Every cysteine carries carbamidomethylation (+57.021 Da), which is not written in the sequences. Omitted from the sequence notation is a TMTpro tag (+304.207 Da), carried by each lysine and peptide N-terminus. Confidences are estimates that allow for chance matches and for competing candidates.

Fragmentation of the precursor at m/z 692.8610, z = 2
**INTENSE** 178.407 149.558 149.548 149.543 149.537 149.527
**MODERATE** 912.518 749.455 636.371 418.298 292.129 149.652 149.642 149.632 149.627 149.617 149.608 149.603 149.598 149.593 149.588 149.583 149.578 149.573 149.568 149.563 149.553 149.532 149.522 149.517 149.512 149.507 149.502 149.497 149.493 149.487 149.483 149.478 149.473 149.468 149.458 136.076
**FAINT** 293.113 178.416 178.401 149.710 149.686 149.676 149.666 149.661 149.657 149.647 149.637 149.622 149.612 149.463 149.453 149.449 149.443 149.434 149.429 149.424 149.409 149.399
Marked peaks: nothing assigned
Peptide call: no reliable match

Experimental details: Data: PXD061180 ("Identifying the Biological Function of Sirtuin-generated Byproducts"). In terms of species, the sample is from Homo sapiens. Conditions of this sample: strain: HCT116; material: cell lysate; extract: soluble fraction after 48-58 °C heat gradient; multiplexed treatments: water control, O-acetyl-ADP-ribose, ADP-ribose, nicotinamide, NAD, AMP (1 mM each). enzyme=trypsin. Run on Orbitrap Fusion Lumos, fragmented with HCD.